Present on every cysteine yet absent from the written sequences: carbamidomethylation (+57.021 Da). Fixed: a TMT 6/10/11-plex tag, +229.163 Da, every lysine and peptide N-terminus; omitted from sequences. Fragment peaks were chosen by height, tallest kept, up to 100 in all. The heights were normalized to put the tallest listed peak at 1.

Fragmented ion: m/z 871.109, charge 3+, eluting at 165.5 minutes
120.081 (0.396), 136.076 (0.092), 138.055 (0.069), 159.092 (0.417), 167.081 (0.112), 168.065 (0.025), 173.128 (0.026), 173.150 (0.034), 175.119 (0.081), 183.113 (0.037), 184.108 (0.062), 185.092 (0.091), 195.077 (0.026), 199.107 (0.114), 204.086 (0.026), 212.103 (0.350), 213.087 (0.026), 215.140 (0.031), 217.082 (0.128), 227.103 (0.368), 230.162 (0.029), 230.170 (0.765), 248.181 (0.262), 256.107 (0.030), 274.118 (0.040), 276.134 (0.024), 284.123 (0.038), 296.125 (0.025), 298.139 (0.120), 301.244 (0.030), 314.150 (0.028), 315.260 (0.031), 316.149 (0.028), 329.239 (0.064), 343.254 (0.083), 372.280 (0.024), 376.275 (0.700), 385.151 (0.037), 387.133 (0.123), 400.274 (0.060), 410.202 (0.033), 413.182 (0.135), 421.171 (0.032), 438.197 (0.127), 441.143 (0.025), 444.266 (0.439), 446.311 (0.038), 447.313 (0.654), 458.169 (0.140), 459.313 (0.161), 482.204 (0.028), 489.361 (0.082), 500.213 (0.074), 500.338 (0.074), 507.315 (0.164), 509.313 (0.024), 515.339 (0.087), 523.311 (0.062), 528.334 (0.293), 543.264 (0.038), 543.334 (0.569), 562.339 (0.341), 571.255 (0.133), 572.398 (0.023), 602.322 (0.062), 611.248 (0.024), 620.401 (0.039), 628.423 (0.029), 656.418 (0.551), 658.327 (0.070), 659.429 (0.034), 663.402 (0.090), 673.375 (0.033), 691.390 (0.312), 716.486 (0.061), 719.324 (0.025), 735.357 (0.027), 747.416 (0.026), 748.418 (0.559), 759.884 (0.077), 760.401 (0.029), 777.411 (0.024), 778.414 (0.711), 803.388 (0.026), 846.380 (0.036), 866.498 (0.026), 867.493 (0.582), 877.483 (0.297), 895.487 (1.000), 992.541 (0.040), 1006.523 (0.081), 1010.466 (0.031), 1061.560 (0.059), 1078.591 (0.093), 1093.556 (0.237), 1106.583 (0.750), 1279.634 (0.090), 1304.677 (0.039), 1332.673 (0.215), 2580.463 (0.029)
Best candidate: LGQYGFPNPEWSEVSEDAK
Match confidence: high
Calculated monoisotopic mass: 2610.3008 Da; Matched intensity: 70%; Bonds covered: 16 of 18; Organism: Homo sapiens; Observed mass: 2610.305 Da; Order not shown by the fragments: P9-E10, S15-E16
Peak labels:
y1	376.275
y2	447.313
y3	562.339
y5	778.414
y6	877.483
y7	1006.523
y8	1093.556
y9	1279.634
b1	343.254
b2	400.274
b3	528.334
b4	691.390
b5	748.418
b6	895.487
b7	992.541
b8	1106.583
b10	1332.673
y4-18	673.375
y5-18	760.401
a1	315.260
a2	372.280
a3	500.338
a4	663.402
a6	867.493
a8	1078.591
a10	1304.677
internal PN-28	184.108
internal PE-28	199.107
internal PN	212.103
internal SE	217.082
internal PE	227.103
internal WS-18	256.107
internal WS	274.118
internal SEV-18	298.139
internal SEV	316.149
internal PEW	413.182
internal PNPE	438.197
internal PEWS	500.213
imm. F	120.081
imm. Y	136.076
imm. W	159.092
intact tag	230.170

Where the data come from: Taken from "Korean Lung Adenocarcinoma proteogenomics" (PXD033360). Biological source: Homo sapiens. Sample conditions: material: lung tissue; clinical group: never-smoker lung adenocarcinoma without EGFR or ALK alteration; extract: tryptic peptides, high-pH reversed-phase fraction, global proteome; fraction: 15. Peptides were generated by digestion with trypsin. Tandem mass spectra were obtained on Q Exactive by means of HCD fragmentation.